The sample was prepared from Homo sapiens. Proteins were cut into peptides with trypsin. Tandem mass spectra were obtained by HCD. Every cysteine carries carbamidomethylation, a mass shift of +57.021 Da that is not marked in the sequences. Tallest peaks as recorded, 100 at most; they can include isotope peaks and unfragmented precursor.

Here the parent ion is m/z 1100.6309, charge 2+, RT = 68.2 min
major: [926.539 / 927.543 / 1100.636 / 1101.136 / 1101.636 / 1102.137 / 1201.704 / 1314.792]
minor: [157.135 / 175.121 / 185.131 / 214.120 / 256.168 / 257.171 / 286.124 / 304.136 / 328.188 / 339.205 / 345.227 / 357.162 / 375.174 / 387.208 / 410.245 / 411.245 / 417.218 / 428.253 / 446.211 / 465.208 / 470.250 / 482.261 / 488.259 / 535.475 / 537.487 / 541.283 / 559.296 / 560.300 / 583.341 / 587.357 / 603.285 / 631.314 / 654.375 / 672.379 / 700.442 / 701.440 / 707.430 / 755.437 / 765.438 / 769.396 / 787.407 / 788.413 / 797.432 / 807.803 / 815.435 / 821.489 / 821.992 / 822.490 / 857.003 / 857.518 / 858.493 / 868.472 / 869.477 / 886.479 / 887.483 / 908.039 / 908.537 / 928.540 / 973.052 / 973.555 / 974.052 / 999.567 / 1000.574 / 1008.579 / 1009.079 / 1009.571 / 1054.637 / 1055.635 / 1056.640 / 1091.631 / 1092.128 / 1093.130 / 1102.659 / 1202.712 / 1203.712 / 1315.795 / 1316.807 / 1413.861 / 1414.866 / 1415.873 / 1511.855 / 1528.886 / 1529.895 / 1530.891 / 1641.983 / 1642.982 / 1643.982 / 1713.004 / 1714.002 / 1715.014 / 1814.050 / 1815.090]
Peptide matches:
- ALAMTALDVIFKPELLEGIR | 99%
Modifications: none | Formula: C101H170N24O28S | Monoisotopic mass: 2199.2337 Da | Residues whose order the peaks leave open: A1-L2, P13-E14, L16-E17, G18-I19
Fragment assignments:
a2: 157.135
y1: 175.121
b2: 185.131
b3: 256.168
b3 isotope: 257.171
int. AMT-H2O: 286.124
int. AMT: 304.136
int. LDV: 328.188
y3: 345.227
int. AMTA: 375.174
b4: 387.208
int. LAMT: 417.218
b5-H2O: 470.250
b5: 488.259
b6-H2O: 541.283
b6: 559.296
b6 isotope: 560.300
y5: 587.357
b7-H2O: 654.375
b7: 672.379
y6: 700.442
y6 isotope: 701.440
y12++: 707.430
b8-H2O: 769.396
b8: 787.407
b8 isotope: 788.413
y14++: 821.489
y14++ isotope: 821.992
y14++ 2nd isotope: 822.490
y15++: 857.003
b9-H2O: 868.472
b9-H2O isotope: 869.477
b9: 886.479
b9 isotope: 887.483
y8: 926.539
y8 isotope: 927.543
y8 2nd isotope: 928.540
y17++: 973.052
y17++ isotope: 973.555
y17++ 2nd isotope: 974.052
b10: 999.567
b10 isotope: 1000.574
y18++: 1008.579
y18++ isotope: 1009.079
y9: 1054.637
y9 isotope: 1055.635
y9 2nd isotope: 1056.640
precursor-H2O++: 1091.631
precursor-NH3++: 1092.128
precursor++: 1100.636
precursor++ isotope: 1101.136
precursor++ 2nd isotope: 1101.636
precursor++ 3rd isotope: 1102.137
y10: 1201.704
y10 isotope: 1202.712
y10 2nd isotope: 1203.712
y11: 1314.792
y11 isotope: 1315.795
y11 2nd isotope: 1316.807
y12: 1413.861
y12 isotope: 1414.866
y12 2nd isotope: 1415.873
y13-NH3: 1511.855
y13: 1528.886
y13 isotope: 1529.895
y13 2nd isotope: 1530.891
y14: 1641.983
y14 isotope: 1642.982
y14 2nd isotope: 1643.982
y15: 1713.004
y15 isotope: 1714.002
y15 2nd isotope: 1715.014
y16: 1814.050